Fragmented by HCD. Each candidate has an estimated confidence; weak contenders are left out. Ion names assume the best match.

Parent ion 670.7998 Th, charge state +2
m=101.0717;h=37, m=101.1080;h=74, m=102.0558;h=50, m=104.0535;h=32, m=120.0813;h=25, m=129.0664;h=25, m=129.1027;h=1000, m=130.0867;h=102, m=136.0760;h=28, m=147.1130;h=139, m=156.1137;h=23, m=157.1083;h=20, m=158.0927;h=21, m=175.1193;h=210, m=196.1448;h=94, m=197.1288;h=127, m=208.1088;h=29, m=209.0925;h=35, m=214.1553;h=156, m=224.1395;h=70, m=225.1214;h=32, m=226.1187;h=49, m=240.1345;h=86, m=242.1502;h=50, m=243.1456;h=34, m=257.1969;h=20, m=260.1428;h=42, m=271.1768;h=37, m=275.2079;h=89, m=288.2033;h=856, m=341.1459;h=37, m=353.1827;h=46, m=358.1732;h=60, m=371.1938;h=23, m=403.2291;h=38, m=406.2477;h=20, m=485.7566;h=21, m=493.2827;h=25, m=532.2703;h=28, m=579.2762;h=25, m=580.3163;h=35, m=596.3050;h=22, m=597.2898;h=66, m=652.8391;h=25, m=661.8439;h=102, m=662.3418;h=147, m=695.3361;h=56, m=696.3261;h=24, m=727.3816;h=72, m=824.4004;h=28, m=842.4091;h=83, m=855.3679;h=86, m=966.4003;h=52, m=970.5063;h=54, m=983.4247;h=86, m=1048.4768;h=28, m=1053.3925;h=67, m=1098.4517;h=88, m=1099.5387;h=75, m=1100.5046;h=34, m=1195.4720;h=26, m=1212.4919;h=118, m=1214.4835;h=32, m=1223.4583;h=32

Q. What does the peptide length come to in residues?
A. Residue count: 10.

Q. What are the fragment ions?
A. 175.12 y1, 288.20 y2, 403.23 y3, 532.27 y4, 695.34 y5, 855.37 y6, 983.42 y7, 1098.45 y8, 1212.49 y9, 243.15 b2, 358.17 b3, 1053.39 b8, 157.11 y1-18, 158.09 y1-17, 271.18 y2-17, 966.40 y7-17, 1195.47 y9-17, 226.12 b2-17, 341.15 b3-17, 101.11 a1, 101.07 immonium Q, 102.06 immonium E, 136.08 immonium Y

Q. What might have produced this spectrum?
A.
1. KNDQC[+57.0215]YEDIR 99%

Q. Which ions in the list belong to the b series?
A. b2, b3 and b8.

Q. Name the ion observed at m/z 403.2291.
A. The peak at m/z 403.2291 is the ion y3, which here means the last 3 residues (DIR), charge 1+.